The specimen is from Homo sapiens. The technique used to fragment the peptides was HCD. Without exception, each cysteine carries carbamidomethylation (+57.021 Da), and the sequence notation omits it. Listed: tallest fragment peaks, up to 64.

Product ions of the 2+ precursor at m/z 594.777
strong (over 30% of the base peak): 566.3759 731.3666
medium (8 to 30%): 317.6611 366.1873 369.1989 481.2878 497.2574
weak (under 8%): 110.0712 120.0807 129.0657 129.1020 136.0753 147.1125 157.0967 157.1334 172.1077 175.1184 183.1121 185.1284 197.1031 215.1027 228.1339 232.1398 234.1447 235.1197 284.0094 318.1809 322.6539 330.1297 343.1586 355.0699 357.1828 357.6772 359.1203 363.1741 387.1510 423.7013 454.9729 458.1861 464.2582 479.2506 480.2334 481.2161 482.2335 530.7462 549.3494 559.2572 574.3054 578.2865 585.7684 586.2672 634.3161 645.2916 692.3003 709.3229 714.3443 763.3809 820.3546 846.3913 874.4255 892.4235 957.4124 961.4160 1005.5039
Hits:
1. AGVDDPHQHGR 0.99
Modifications: none | Monoisotopic mass: 1187.5432 Da | Backbone bonds with an ion: 10 of 10 | Protein: Cartilage acidic protein 1 (CRTAC1, Q9NQ79) | Residues: 283-293 | Protein's organism: Homo sapiens | Precursor neutral mass: 1187.539 Da | Order taken from the database: none
Assigned peaks: imm H (110.0712), b2 (129.0657), internal GV-CO (129.1020), internal GV (157.0967), y1 (175.1184), internal VD (215.1027), b3 (228.1339), y2 (232.1398), internal PH (235.1197), y5++ (317.6611), internal VDD (330.1297), b4 (343.1586), y6-NH3++ (357.6772), internal PHQ (363.1741), y6++ (366.1873), y3 (369.1989), internal GVDD (387.1510), y7++ (423.7013), b5 (458.1861), y4-NH3 (480.2334), y8++ (481.2161), y4 (497.2574), y9++ (530.7462), y10++ (559.2572), p-H2O++ (585.7684), p-NH3++ (586.2672), y5 (634.3161), b7 (692.3003), y6-NH3 (714.3443), y6 (731.3666), b8 (820.3546), y7 (846.3913), b9 (957.4124), y8 (961.4160)